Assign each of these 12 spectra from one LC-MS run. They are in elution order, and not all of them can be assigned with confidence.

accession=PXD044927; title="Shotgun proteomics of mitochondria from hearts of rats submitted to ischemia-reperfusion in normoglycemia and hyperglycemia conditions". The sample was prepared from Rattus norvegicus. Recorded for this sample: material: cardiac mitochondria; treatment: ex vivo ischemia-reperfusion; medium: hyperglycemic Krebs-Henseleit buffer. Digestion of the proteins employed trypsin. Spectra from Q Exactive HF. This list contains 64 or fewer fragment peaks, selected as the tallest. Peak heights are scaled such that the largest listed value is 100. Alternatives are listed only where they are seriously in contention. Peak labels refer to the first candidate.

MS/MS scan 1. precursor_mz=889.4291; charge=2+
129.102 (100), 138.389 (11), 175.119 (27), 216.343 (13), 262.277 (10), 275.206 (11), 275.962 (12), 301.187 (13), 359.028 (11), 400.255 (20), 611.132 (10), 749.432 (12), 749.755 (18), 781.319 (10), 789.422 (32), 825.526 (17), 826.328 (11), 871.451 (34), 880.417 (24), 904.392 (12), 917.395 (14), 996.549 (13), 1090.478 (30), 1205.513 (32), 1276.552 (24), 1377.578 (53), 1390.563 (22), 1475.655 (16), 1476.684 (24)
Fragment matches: {"y1": 175.12, "y10": 1090.48, "y11": 1205.51, "y12": 1276.55, "y13": 1377.58, "y14": 1476.68, "b3": 301.19, "b4": 400.26, "p-NH3++": 880.42}
Proposed peptide: ATKVTADGEQTGQDAER with an M+1 precursor
Reliability: very likely

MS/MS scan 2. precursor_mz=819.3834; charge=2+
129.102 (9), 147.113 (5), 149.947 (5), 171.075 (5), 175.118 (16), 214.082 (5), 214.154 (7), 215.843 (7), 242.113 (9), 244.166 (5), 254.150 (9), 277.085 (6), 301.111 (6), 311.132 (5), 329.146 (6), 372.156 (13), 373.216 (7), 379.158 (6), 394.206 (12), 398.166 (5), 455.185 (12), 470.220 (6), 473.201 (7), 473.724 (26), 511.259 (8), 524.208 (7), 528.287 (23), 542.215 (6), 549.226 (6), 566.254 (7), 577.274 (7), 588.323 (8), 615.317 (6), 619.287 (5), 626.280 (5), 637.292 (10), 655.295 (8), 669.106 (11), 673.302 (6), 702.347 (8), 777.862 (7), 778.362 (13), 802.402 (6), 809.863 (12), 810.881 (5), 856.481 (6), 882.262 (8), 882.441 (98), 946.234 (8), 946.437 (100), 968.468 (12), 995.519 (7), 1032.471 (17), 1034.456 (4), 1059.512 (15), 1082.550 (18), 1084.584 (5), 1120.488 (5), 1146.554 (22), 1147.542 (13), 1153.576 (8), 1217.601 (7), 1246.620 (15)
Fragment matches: {"y1": 175.12, "y4": 528.29, "y5": 615.32, "y6": 702.35, "y8": 946.44, "y8++": 473.72, "y9": 1059.51, "y10": 1146.55, "y11": 1217.60, "y4-NH3": 511.26, "y8-CH4SO": 882.44, "y9-CH4SO": 995.52, "y10-CH4SO": 1082.55, "b3-H2O": 214.08, "b4-H2O": 301.11, "b6-H2O": 473.20, "b8-H2O": 673.30, "p-H2O++": 809.86}
Proposed peptide: GSSSTASLPM[+15.9949]SSPQQR with an M+1 precursor
Reliability: near certain

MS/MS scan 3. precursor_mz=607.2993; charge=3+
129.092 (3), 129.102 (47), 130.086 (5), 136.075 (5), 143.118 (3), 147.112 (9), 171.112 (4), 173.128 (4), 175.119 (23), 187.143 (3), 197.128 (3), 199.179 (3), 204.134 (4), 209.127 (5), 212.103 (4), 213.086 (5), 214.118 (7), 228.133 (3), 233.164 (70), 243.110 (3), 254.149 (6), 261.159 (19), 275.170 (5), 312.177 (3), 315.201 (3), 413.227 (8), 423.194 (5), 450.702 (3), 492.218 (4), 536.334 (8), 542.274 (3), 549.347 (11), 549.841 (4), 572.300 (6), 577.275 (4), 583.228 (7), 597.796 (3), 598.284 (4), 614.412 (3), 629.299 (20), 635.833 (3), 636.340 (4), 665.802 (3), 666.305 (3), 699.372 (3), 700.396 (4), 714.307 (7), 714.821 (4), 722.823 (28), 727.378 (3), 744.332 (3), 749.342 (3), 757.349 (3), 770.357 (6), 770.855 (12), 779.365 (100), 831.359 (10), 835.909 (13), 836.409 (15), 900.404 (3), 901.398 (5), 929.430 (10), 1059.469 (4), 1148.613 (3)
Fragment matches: {"y1": 175.12, "y2": 312.18, "y3": 413.23, "y5": 629.30, "y6": 744.33, "y7": 831.36, "y9": 1059.47, "y11++": 665.80, "y12++": 722.82, "y13++": 779.37, "y14++": 835.91, "b2": 261.16, "y12-NH3++": 714.31, "y13-H2O++": 770.36, "y13-NH3++": 770.86, "a2": 233.16, "int IN": 228.13, "y11++ isotope": 666.31, "y14++ isotope": 836.41}
Proposed peptide: FIINDREVSDSETHR with an M+2 precursor
Reliability: near certain
Taxon: Rattus norvegicus

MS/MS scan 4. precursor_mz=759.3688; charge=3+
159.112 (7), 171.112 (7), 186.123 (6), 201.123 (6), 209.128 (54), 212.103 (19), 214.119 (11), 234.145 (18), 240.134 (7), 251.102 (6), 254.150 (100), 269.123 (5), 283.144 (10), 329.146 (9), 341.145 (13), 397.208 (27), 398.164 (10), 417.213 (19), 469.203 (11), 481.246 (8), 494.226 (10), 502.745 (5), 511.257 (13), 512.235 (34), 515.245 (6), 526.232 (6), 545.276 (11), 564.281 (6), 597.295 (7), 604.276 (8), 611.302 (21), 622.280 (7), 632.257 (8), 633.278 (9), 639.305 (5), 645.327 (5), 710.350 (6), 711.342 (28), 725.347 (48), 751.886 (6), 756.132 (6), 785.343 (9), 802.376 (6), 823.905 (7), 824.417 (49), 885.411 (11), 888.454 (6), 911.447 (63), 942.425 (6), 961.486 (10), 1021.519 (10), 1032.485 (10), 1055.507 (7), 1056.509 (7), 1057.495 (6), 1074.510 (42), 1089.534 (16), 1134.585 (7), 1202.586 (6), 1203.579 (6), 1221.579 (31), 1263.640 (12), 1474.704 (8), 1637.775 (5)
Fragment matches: none
Proposed peptide: no reliable match

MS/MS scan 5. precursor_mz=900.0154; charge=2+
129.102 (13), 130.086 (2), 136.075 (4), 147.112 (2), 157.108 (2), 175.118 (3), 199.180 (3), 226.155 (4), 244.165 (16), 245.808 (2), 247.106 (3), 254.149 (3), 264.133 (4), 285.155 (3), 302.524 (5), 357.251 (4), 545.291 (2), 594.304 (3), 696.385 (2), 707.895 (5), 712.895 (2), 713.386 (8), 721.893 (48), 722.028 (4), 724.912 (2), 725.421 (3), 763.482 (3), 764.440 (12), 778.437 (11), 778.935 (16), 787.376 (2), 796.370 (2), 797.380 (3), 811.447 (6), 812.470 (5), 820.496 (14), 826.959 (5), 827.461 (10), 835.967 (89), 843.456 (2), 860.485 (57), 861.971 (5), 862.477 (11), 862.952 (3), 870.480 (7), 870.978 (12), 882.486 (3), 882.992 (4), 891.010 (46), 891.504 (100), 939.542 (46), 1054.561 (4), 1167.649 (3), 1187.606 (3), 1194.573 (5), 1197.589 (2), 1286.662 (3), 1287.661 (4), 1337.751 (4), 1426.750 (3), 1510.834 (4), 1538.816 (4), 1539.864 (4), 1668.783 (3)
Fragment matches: {"y1": 147.11, "y2": 244.17, "y3": 357.25, "y7": 939.54, "y8": 1054.56, "y9": 1167.65, "y11": 1337.75, "b7": 860.49, "b9": 1187.61, "b9++": 594.30, "b10": 1286.66, "b11++": 721.89, "b12++": 778.44, "b13++": 826.96, "y1-H2O": 129.10, "y1-NH3": 130.09, "y2-H2O": 226.16, "y13-NH3++": 827.46, "b7-NH3": 843.46, "b11-H2O++": 712.90, "b11-NH3++": 713.39, "b12-NH3": 1538.82, "a2": 264.13, "p-H2O++": 891.01, "p-NH3++": 891.50, "imm Y": 136.08, "b12++ isotope": 778.94, "b10 isotope": 1287.66}
Proposed peptide: QYK[+42.0470]GIIDC[+125.0477]VVRIPK
Reliability: very likely

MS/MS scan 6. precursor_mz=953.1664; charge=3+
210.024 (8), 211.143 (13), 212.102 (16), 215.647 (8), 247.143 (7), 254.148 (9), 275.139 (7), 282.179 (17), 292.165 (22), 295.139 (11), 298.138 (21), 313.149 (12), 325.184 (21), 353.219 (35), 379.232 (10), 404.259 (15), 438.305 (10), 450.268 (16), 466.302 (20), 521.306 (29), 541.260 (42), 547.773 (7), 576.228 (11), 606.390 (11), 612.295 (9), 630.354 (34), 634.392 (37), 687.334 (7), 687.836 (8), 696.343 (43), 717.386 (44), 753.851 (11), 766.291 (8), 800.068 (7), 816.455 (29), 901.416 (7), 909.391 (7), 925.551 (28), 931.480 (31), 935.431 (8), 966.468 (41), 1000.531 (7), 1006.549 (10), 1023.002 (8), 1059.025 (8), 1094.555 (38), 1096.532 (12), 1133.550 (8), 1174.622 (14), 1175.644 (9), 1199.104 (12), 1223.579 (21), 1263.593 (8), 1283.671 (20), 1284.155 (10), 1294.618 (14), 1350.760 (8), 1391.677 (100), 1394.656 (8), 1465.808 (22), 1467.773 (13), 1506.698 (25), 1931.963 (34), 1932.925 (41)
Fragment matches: {"y3": 404.26, "y5": 630.35, "y6": 717.39, "y7": 816.46, "y8": 931.48, "y9": 1094.56, "y9++": 547.77, "y10": 1223.58, "y10++": 612.30, "y11": 1294.62, "y12": 1391.68, "y12++": 696.34, "y13": 1506.70, "y13++": 753.85, "y17": 1931.96, "y17++": 966.47, "y18++": 1023.00, "y22++": 1199.10, "b2": 292.17, "b9": 925.55, "b13": 1350.76, "b14": 1465.81, "y12-H2O++": 687.33, "y12-NH3++": 687.84, "b2-NH3": 275.14, "int PL": 211.14, "int PN": 212.10, "int APL": 282.18, "int PNT-H2O": 295.14, "int PAE": 298.14, "int PNT": 313.15, "int LPN": 325.18, "int APLA": 353.22, "int PAPL": 379.23, "int PAPLA": 450.27, "int PLAAL": 466.30, "int PAPLAA": 521.31, "int PNTLD": 541.26, "int PAEYD": 576.23}
Proposed peptide: YKPAPLAALPNTLDPAEYDVSPETRK with an M+1 precursor
Reliability: near certain

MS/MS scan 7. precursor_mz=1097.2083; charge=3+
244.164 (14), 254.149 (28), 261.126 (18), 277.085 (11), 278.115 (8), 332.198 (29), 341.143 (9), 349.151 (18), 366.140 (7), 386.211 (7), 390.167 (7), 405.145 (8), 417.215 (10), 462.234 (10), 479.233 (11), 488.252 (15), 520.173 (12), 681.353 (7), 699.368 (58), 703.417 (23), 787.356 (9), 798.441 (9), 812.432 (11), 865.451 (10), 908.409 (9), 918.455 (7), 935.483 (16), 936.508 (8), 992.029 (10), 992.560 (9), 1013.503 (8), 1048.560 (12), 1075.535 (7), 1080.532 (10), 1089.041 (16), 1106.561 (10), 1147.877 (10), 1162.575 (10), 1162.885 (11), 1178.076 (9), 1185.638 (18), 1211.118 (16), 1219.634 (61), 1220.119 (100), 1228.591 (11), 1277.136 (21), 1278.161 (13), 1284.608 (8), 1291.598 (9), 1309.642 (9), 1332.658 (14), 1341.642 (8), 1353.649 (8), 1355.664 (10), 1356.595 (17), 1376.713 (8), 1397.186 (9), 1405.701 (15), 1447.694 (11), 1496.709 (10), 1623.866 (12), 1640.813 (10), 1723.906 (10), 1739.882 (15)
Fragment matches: {"y2": 244.16, "y7": 699.37, "y8": 798.44, "y9": 935.48, "y10": 1048.56, "y11": 1185.64, "y15": 1623.87, "y15++": 812.43, "y18++": 992.03, "y20++": 1106.56, "y22++": 1219.63, "y23++": 1277.14, "y25++": 1405.70, "b3": 332.20, "b4": 479.23, "y7-H2O": 681.35, "y9-NH3": 918.46, "y21-NH3++": 1162.58, "y22-NH3++": 1211.12, "y24-NH3++": 1332.66, "y25-NH3++": 1397.19, "p-CH4SO+++": 1075.54, "int QDP": 341.14, "int LM[+15.9949]E": 390.17, "int M[+15.9949]EQ": 405.15, "int M[+15.9949]EQD": 520.17}
Proposed peptide: AFLM[+15.9949]EQDPENDFLVTSHIHLHVPEGATPK with an M+1 precursor
Reliability: very likely
Taxon: Rattus norvegicus

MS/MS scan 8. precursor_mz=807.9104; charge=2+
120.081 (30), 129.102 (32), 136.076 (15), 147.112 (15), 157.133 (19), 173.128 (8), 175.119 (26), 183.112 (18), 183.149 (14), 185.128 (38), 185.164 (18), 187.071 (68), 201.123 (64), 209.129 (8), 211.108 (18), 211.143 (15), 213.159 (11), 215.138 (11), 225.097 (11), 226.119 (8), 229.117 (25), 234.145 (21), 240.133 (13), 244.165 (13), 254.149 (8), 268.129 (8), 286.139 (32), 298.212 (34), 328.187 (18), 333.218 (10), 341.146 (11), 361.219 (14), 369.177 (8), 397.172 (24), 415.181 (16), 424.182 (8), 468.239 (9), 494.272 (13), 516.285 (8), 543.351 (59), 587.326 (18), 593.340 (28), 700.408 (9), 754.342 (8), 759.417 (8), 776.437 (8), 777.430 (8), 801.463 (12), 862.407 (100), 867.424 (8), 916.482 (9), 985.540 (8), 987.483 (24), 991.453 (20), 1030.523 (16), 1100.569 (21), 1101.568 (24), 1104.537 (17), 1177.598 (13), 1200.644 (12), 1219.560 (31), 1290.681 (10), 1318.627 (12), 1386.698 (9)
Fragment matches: {"y1": 147.11, "y2": 234.15, "y3": 333.22, "y5": 543.35, "y7": 759.42, "y8": 987.48, "y9": 1100.57, "b2": 229.12, "b3": 286.14, "b4": 415.18, "y1-H2O": 129.10, "b2-H2O": 211.11, "b3-H2O": 268.13, "b4-H2O": 397.17, "a2": 201.12, "y9 isotope": 1101.57}
Proposed peptide: EVGEVLC[+125.0477]TDPLVSK with an M+1 precursor
Reliability: near certain
Taxon: Rattus norvegicus

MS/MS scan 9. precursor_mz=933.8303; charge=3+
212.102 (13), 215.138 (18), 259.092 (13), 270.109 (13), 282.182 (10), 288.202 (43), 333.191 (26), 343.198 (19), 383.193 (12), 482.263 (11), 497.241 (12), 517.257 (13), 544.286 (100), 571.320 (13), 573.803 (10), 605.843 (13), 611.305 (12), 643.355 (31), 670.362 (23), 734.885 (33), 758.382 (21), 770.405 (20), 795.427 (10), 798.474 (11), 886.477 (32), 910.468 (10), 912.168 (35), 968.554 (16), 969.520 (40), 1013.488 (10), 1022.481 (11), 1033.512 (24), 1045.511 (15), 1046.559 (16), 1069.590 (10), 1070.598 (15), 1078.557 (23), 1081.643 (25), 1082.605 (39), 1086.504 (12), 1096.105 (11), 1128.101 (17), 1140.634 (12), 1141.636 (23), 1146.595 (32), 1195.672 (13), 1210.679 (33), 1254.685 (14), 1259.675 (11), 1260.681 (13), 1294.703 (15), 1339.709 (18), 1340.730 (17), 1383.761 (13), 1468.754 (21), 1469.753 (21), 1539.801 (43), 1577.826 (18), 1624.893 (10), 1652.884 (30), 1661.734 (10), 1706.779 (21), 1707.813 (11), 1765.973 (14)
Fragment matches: {"y2": 333.19, "y4": 544.29, "y5": 643.36, "y6": 758.38, "y7": 886.48, "y8": 1033.51, "y8++": 517.26, "y9": 1146.60, "y9++": 573.80, "y10": 1259.68, "b2": 215.14, "b3": 343.20, "b8": 968.55, "b9": 1081.64, "b10": 1210.68, "b10++": 605.84, "b11": 1339.71, "b11++": 670.36, "b12": 1468.75, "b12++": 734.89, "b13": 1539.80, "b13++": 770.41, "b14": 1652.88, "b15": 1765.97, "b18++": 1078.56, "b19++": 1128.10, "y8-CH4SO": 969.52, "a14": 1624.89, "p-CH4SO+++": 912.17, "int PN": 212.10, "int EE": 259.09, "y10 isotope": 1260.68, "b12 isotope": 1469.75}
Proposed peptide: TLQILRENLEEEAIIM[+15.9949]KDVPNWK with an M+1 precursor
Reliability: near certain

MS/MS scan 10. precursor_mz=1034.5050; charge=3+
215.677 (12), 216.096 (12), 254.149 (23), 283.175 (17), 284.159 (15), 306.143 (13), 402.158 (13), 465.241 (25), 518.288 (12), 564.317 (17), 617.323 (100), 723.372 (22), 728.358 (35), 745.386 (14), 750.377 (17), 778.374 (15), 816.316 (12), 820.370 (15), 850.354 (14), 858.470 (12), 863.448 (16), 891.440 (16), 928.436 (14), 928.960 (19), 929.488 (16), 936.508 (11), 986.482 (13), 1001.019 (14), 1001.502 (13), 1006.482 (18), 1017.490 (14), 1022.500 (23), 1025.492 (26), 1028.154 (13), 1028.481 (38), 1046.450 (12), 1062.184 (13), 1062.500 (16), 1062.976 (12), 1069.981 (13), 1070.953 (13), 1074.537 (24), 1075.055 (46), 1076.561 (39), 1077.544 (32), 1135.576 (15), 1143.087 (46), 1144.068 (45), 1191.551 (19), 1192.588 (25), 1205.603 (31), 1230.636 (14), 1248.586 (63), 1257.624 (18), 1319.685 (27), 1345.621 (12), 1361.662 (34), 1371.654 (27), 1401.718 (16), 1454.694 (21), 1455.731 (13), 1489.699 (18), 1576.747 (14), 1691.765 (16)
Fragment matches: {"y5": 465.24, "y6": 564.32, "y8": 750.38, "y9": 863.45, "y11": 1076.56, "y12": 1205.60, "y14": 1401.72, "y18++": 936.51, "y19++": 1001.02, "y20++": 1074.54, "y21++": 1143.09, "b7": 816.32, "b18++": 1069.98, "p-H2O+++": 1028.15, "p-NH3+++": 1028.48}
Proposed peptide: GSNTC[+125.0477]EVHFENTRVPVENVLGEVGGGFK with an M+1 precursor
Reliability: very likely
Taxon: Rattus norvegicus

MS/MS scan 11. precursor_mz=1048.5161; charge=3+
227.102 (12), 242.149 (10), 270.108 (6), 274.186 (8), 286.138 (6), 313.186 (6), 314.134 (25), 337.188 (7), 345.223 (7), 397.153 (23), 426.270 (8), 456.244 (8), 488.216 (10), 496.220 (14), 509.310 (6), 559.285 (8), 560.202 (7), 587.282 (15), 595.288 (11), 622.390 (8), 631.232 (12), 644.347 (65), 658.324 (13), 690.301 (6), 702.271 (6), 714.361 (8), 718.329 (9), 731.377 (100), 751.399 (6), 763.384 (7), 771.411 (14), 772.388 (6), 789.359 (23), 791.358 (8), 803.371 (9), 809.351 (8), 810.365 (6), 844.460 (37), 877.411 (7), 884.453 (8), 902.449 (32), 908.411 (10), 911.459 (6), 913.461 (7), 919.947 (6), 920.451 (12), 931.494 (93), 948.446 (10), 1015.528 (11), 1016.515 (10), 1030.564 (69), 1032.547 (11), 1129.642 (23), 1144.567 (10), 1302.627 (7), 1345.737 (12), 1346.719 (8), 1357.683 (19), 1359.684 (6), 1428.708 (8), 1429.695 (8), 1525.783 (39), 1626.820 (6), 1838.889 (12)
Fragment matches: {"y2": 274.19, "y3": 345.22, "y6": 644.35, "y7": 731.38, "y8": 844.46, "y9": 931.49, "y10": 1030.56, "y11": 1129.64, "y12": 1357.68, "y13": 1428.71, "y14": 1525.78, "y14++": 763.38, "y15": 1626.82, "y17": 1838.89, "y17++": 919.95, "b5": 488.22, "b6": 587.28, "b7": 718.33, "b8": 789.36, "b9": 902.45, "b10": 1015.53, "b11": 1144.57, "b13": 1302.63, "y7-NH3": 714.36, "a6": 559.29, "int GVE": 286.14, "int TPD": 314.13, "int PAC[+125.0477]": 397.15, "int PAC[+125.0477]V": 496.22, "int PAC[+125.0477]VV": 595.29, "y17++ isotope": 920.45}
Proposed peptide: MGVEAVMALLEGTPDTPAC[+125.0477]VVSLSGNQAVR with an M+3 precursor
Reliability: near certain
Taxon: Rattus norvegicus

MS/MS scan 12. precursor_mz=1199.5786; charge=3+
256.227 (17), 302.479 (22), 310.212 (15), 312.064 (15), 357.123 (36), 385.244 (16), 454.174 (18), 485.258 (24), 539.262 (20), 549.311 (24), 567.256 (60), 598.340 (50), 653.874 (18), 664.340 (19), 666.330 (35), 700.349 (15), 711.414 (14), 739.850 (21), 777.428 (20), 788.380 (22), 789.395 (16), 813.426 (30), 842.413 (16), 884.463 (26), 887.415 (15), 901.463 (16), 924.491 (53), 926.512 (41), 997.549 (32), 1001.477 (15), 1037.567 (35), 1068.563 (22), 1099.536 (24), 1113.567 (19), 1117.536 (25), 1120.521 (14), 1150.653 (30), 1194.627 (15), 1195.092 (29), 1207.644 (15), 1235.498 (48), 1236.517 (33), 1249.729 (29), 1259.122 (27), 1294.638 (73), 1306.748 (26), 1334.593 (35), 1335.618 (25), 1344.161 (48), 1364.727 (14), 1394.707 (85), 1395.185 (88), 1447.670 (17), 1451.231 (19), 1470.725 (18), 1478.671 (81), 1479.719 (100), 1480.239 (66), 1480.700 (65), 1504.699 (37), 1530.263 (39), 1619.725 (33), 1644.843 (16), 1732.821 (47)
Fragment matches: {"y11": 1478.67, "b7": 788.38, "b8": 901.46, "b10": 1117.54, "b10-H2O": 1099.54}
Proposed peptide: SPFLDEVLSEPWSLSTSQIPQFQIC[+125.0477]MFDPK with an M+2 precursor
Reliability: toss-up